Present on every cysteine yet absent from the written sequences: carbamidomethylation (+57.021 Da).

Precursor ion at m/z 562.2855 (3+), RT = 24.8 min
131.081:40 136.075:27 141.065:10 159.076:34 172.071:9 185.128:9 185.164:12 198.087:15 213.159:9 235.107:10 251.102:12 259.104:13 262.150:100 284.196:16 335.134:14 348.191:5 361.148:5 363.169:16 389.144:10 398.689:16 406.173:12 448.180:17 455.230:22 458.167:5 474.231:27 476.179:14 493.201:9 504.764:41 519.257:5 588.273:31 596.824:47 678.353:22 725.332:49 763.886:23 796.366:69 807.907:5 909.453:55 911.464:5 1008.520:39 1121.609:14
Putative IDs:
1. ASGNYAIVIAHNPDSR, probability 99%
Mods: none
Calculated mass: 1683.8329 Da
Precursor error: +1.1 ppm
Backbone bonds with an ion: 11 of 15
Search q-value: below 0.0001
From protein: Large ribosomal subunit protein uL2 (NEZAVI_LOCUS12199, A0A9P0MQL8)
Position in protein: 129-144
Species: Nezara viridula
Neutral mass: 1683.835 Da
Residues the ladder does not order: A1-S2, G3-N4, P13-D14, S15-R16
Labelled peaks: 131.081 [a2] | 136.075 [Y immonium] | 141.065 [b2-H2O] | 159.076 [b2] | 172.071 [int. GN] | 185.128 [int. AI] | 185.164 [int. IV-CO] | 198.087 [b3-H2O] | 213.159 [int. IV] | 235.107 [int. YA] | 259.104 [int. SGN] | 262.150 [y2] | 284.196 [int. AIV] | 335.134 [int. GNY] | 348.191 [int. YAI] | 363.169 [y6++] | 398.689 [y7++] | 406.173 [int. GNYA] | 455.230 [y8++] | 474.231 [y4] | 476.179 [b5-NH3] | 493.201 [b5] | 504.764 [y9++] | 588.273 [y5] | 596.824 [y11++] | 678.353 [y12++] | 725.332 [y6] | 763.886 [y14++] | 796.366 [y7] | 909.453 [y8] | 1008.520 [y9] | 1121.609 [y10]

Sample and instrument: The biological source of the sample is Nezara viridula. Sample conditions: material: salivary glands; sex and stage: mature female; extract: soluble protein extract, trypsin digest. Protease: trypsin. MS used: Q Exactive Plus.